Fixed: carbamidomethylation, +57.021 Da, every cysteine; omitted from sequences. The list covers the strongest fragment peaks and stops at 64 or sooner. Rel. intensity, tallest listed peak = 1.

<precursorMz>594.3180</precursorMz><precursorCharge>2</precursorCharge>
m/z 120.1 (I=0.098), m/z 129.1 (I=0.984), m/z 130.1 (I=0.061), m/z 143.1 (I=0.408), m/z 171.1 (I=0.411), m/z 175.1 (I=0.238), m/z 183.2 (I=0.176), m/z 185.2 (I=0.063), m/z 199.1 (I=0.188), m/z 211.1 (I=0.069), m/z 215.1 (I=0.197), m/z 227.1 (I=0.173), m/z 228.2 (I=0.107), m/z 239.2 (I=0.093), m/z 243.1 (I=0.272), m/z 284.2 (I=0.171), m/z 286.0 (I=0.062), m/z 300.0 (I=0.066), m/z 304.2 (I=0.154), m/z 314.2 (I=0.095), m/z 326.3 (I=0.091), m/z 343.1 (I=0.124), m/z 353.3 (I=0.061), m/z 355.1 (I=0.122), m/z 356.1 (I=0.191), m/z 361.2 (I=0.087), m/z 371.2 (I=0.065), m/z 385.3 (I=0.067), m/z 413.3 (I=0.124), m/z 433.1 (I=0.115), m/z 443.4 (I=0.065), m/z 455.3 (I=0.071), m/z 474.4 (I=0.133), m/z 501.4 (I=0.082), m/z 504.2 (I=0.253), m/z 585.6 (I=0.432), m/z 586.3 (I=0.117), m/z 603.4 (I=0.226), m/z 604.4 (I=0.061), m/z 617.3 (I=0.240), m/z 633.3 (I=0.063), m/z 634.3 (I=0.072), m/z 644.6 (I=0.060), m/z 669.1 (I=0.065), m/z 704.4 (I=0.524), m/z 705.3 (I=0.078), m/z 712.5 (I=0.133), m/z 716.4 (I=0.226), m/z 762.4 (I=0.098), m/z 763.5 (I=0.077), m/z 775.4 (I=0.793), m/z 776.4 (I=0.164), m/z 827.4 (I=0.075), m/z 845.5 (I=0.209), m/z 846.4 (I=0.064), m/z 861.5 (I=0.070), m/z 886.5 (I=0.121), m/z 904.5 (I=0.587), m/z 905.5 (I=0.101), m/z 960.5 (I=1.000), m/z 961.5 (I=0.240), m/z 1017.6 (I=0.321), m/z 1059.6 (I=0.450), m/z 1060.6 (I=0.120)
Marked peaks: 175.1 [y1 +R]; 304.2 [y2 +E]; 433.1 [y3 +E]; 504.2 [y4 +A]; 617.3 [y5 +L]; 704.4 [y6 +S]; 775.4 [y7 +A]; 904.5 [y8 +E]; 1017.6 [y9 +I]; 171.1 [b2 +AV]; 284.2 [b3 +I]; 413.3 [b4 +E]; 143.1 [a2]; 385.3 [a4]; 585.6 [precursor-H2O(2+)]; 705.3 [y6 13C]; 776.4 [y7 13C]; 905.5 [y8 13C]
Top candidate: AVIEASLAEER
Certainty: 0.99
Elemental formula: C50H86N14O19 | Theoretical neutral mass: 1186.6194 Da | Mass error: +1.8 ppm | Explained intensity: 41% | Bond coverage: 9 of 10 | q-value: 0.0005 | Neutral mass: 1186.621 Da

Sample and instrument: Species in the dataset: Rhizobium sp. Leaf68 and Sphingomonas sp. Leaf257. Cleaved with trypsin. The instrument was Orbitrap Fusion, and the fragmentation method was HCD. The fragment scans are low resolution (about ±0.5 m/z).